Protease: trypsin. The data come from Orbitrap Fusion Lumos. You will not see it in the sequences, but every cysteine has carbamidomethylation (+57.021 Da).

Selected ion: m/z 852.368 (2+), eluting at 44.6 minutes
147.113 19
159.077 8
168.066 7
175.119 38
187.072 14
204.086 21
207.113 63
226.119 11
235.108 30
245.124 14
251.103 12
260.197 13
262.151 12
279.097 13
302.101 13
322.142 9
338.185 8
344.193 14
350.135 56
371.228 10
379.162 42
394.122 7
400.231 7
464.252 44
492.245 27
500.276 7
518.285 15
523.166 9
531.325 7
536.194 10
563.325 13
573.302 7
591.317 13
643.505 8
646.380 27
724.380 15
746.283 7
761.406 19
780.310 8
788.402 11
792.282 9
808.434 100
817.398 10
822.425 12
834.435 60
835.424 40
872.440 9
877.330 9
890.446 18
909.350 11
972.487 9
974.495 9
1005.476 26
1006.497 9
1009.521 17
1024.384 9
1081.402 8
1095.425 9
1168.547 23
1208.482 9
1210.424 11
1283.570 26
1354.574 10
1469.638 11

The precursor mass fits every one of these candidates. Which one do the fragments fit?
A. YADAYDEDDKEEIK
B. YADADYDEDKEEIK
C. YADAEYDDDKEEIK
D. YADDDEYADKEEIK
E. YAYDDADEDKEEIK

B - YADADYDEDKEEIK. A count of matched b and y ions gives 10 for A, 13 for B, 9 for C, 8 for D and 9 for E.

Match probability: 0.99
Assignments:
  147.113 y1
  207.113 a2
  235.108 b2
  260.197 y2
  302.101 int DAD
  322.142 a3
  350.135 b3
  371.228 y3-H2O
  394.122 int DYD
  500.276 y4-H2O
  518.285 y4
  523.166 int DYDE
  536.194 b5
  646.380 y5
  761.406 y6
  872.440 y7-H2O
  890.446 y7
  1005.476 y8
  1168.547 y9
  1283.570 y10
  1469.638 y12